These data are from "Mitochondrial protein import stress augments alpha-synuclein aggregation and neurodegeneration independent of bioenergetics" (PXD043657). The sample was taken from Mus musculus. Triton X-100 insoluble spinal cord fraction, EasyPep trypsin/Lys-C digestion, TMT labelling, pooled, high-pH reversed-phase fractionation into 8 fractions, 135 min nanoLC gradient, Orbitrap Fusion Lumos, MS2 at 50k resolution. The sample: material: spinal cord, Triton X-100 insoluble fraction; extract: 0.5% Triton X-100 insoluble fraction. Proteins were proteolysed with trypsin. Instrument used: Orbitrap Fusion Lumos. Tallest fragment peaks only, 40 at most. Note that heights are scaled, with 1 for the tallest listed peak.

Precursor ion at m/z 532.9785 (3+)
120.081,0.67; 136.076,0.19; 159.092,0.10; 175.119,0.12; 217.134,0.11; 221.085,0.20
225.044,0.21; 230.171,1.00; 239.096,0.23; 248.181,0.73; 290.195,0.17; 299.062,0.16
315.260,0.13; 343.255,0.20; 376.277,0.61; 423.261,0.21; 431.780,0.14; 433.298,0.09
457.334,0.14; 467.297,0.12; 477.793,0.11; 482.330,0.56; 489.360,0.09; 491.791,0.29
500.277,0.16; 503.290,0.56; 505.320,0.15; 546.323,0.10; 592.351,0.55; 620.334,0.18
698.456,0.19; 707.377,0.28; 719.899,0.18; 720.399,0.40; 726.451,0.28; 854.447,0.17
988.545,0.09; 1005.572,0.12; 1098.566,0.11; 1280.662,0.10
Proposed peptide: [TMT6plex]-IRPFFDSEK[TMT6plex]
Confidence: secure, 99%
Calculated mass: 1595.9077 Da
Error: +3.7 ppm
Source protein: Maestro heat-like repeat-containing protein family member 1 (Mroh1, E0CZ22)
Position in protein: 1453-1461
Observed mass: 1595.914 Da
Residues whose order the peaks leave open: P3-F4
Fragment matches: 120.081 [immonium F], 230.171 [tag ion], 290.195 [b3-17^2], 315.260 [a1], 343.255 [b1], 376.277 [y1], 482.330 [b2-17], 503.290 [b6^2], 505.320 [y2], 592.351 [y3], 707.377 [y4], 726.451 [b4-17], 854.447 [y5], 988.545 [b6-17], 1005.572 [b6], 1098.566 [y7]